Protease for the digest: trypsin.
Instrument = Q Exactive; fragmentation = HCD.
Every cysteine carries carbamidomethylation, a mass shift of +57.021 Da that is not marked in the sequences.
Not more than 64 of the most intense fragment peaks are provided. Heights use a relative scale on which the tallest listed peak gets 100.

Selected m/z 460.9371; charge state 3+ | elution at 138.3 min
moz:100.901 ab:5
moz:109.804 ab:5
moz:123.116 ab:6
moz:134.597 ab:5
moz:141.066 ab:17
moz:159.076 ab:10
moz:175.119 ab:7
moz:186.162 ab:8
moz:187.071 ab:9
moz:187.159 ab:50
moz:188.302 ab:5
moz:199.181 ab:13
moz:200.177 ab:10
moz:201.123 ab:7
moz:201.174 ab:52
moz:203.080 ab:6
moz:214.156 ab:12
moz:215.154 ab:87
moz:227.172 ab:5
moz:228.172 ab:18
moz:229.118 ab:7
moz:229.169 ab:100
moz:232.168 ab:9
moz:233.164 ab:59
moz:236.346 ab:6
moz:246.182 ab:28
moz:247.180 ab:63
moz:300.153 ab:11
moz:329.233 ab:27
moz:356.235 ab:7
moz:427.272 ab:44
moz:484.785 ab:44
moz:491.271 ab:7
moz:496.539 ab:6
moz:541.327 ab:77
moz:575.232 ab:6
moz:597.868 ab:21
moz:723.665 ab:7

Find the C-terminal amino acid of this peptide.
Arginine, i.e. R.

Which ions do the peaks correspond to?
y1 175.119, y6(2+) 356.235, y8(2+) 427.272, y9(2+) 484.785, y10(2+) 541.327, y11(2+) 597.868, b2 187.071, b3 300.153, a2 159.076

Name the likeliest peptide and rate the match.
ADILDAALLRPGR
How sure: very strong, 99%

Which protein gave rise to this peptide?
AAA+ ATPase domain-containing protein (LOC112289611, A0A2K1JRS8), residues 384 to 396; number of other genes with the same peptide: 2.

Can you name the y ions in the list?
y1, y6, y8, y9, y10 and y11.

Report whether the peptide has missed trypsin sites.
None were missed.

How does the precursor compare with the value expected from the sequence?
The deviation from the calculated m/z of 460.9368 is +0.7 ppm.